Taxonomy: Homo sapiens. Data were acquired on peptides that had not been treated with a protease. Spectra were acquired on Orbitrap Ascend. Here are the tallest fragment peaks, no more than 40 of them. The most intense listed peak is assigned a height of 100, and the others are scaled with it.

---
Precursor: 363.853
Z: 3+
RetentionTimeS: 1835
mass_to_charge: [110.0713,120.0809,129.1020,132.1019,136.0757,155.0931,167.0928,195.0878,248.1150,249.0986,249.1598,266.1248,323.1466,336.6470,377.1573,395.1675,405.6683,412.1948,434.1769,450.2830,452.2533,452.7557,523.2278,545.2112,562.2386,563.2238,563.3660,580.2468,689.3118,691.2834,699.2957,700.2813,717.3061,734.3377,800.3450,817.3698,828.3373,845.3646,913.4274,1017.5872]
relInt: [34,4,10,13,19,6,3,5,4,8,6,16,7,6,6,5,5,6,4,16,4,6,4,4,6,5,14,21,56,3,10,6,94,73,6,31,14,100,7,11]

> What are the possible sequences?
#1 HQEQGHQLL 99%

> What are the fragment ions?
132.1019 (y1), 266.1248 (b2), 395.1675 (b3), 523.2278 (b4), 580.2468 (b5), 717.3061 (b6), 845.3646 (b7), 248.1150 (b2-H2O), 249.0986 (b2-NH3), 377.1573 (b3-H2O), 562.2386 (b5-H2O), 563.2238 (b5-NH3), 699.2957 (b6-H2O), 700.2813 (b6-NH3), 828.3373 (b7-NH3), 689.3118 (a6), 817.3698 (a7), 167.0928 (internal GH-CO), 195.0878 (internal GH), 323.1466 (internal QGH), 110.0713 (immonium H)

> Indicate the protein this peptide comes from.
Thiopurine S-methyltransferase (TPMT, P51580), residues 41 to 49.

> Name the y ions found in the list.
y1.

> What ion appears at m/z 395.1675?
The signal at m/z 395.1675 corresponds to b3, namely the first 3 residues (HQE), charge 1+.

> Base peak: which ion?
m/z: 845.3646 | Ion: b7 | Description: the first 7 residues (HQEQGHQ), charge 1+